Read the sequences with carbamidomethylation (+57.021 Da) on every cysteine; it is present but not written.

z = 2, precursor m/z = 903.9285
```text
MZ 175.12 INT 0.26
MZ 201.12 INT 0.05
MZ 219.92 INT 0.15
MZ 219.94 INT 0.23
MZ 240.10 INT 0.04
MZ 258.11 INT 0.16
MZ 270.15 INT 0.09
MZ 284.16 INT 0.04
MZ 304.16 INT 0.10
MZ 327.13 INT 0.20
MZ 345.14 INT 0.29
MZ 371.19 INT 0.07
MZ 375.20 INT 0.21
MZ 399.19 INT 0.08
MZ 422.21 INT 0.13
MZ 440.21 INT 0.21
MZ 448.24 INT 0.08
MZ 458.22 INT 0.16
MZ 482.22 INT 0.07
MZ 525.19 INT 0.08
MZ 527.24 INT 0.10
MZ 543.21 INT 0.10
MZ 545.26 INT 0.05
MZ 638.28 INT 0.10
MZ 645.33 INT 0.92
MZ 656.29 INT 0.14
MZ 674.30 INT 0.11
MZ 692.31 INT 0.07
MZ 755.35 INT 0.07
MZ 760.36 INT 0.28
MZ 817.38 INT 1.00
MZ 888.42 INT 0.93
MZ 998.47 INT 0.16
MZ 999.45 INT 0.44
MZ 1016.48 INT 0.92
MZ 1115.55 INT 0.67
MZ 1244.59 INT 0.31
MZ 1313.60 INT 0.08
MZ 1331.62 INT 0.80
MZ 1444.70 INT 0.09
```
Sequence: SSTSLSEVQAGN[Deamidated]GNVAER, almost certain
PTMs: deamidation on N12 | Elemental formula: C71H119N23O32 | Theoretical neutral mass: 1805.8391 Da | Precursor neutral mass: 1805.842 Da | Residues whose order the peaks leave open: S1-S4, G13-V15
Explained peaks: y1 (175.12), int SL (201.12), b3-H2O (258.11), y2 (304.16), b4-H2O (345.14), y3 (375.20), b5-H2O (458.22), b6-H2O (545.26), y6 (645.33), b7-H2O (674.30), b7 (692.31), y7 (760.36), y8 (817.38), y9 (888.42), y10-H2O (998.47), y10-NH3 (999.45), y10 (1016.48), y11 (1115.55), y12 (1244.59), y13-H2O (1313.60), y13 (1331.62), y14 (1444.70)

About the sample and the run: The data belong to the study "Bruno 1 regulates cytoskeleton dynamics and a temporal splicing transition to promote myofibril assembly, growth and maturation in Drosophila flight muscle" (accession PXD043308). Sample species: Drosophila melanogaster. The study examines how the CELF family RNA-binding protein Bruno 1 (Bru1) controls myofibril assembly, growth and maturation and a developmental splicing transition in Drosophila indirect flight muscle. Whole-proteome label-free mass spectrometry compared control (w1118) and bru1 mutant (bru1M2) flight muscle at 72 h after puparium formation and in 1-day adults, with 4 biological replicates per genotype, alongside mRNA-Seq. The sample: material: flight muscle. Digestion was done with trypsin. The instrument was Q Exactive HF, and the fragmentation method was HCD.